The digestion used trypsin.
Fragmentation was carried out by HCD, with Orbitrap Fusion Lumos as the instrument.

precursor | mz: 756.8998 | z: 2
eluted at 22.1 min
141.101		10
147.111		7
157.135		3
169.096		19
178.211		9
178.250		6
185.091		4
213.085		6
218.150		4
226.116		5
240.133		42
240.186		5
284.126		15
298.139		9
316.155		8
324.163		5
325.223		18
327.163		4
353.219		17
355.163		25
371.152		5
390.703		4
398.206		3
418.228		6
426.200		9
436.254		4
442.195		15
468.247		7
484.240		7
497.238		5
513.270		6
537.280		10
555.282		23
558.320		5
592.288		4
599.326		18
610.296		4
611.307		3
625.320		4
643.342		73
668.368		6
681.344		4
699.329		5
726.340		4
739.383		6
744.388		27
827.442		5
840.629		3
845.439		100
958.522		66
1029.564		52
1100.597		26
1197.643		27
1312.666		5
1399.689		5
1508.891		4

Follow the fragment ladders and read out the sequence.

Precursor neutral mass is 1511.785 Da (m/z 756.8998, charge state 2+).

y ladder, starting at 19.018 for water plus a proton, read from the C-terminus:
y1 147.111: +128.093 = K
y2 218.150: +71.039 = A
y4 418.228: +200.078 = tentatively A + E, or C + P, order unknown
y6 643.342: +225.114 = tentatively P + Q, order unknown
y7 744.388: +101.046 = T
y8 845.439: +101.051 = T
y9 958.522: +113.083 = L/I
y10 1029.564: +71.042 = A
y11 1100.597: +71.033 = A
y12 1197.643: +97.046 = P
y13 1312.666: +115.023 = D
y14 1399.689: +87.023 = S
From the last y ion to the intact peptide (MH+): 113.10 = L/I

b series | from N-terminus | start H+ (1.007):
b 316.155: +315.148 = an open gap
b 484.240: +168.085 = tentatively A + P, order unknown
b 555.282: +71.042 = A
b 668.368: +113.086 = L/I

Sequence with mass gaps: LSDPAALTT{225.114}{200.078}AK. Each L may be isoleucine.

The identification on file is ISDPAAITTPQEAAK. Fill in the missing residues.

225.114 = PQ (calculated 225.111)
200.078 = EA (calculated 200.080)
Peptide mass: 1511.783 Da (calculated).

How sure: 99%
Fragment assignments: int(PA-CO) = 141.101; y1 = 147.111; int(PA) = 169.096; int(DP-CO) = 185.091; int(DP) = 213.085; y2 = 218.150; int(PAA) = 240.133; int(DPA) = 284.126; b3-H2O = 298.139; b3 = 316.155; int(PAAI) = 353.219; int(PQE) = 355.163; y4 = 418.228; int(PQEA) = 426.200; b5 = 484.240; int(PQEAA) = 497.238; b6 = 555.282; y12^2+ = 599.326; y6-H2O = 625.320; y6 = 643.342; b7 = 668.368; y7 = 744.388; y8-H2O = 827.442; y8 = 845.439; y9 = 958.522; y10 = 1029.564; y11 = 1100.597; y12 = 1197.643; y13 = 1312.666; y14 = 1399.689